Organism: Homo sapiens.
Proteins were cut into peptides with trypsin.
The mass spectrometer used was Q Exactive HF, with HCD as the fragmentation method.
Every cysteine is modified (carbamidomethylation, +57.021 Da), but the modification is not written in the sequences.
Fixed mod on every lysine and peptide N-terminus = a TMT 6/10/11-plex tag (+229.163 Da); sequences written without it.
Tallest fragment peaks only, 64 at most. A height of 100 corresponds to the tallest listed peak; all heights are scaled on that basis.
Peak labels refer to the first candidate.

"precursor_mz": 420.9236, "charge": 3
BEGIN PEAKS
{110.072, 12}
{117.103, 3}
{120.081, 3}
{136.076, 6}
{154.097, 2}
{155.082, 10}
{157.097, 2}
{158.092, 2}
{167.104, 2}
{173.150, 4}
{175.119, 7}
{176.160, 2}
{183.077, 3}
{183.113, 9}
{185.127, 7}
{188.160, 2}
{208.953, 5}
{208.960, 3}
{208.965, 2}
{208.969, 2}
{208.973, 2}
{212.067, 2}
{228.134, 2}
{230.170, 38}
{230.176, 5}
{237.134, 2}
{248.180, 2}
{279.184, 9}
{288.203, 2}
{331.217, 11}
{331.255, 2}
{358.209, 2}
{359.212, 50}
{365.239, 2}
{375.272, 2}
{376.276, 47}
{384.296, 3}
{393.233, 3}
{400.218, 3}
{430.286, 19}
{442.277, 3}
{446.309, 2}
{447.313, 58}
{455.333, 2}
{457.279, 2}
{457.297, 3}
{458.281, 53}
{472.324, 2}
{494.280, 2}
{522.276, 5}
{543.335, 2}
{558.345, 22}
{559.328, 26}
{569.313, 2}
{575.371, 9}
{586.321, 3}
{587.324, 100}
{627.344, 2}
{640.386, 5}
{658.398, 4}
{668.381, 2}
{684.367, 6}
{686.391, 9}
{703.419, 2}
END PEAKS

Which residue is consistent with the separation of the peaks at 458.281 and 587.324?
The gap equals 129.043 and corresponds to glutamate (E), which has a residue mass of 129.043.

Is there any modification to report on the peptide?
No.

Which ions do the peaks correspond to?
b3: 587.324
y2: 447.313
b2: 458.281
b1: 359.212
y1: 376.276
tag ion: 230.170
a3: 559.328
y3-17: 558.345
a2: 430.286
a1: 331.217
y3: 575.371
b4: 686.391
a4: 658.398
b3-18: 569.313
internal VQ: 228.134
b4-18: 668.381

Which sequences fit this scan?
EVEVQAK
How sure: confident
Next best: none found

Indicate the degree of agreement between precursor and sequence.
The deviation from the calculated m/z of 420.9236 is -0.1 ppm.

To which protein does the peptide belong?
pre-rRNA 2'-O-ribose RNA methyltransferase FTSJ3 (FTSJ3, Q8IY81), residues 219 to 225.

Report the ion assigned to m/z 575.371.
The m/z 575.371 peak is y3, meaning the last 3 residues (QAK), charge 1+.

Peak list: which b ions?
b1, b2, b3 and b4.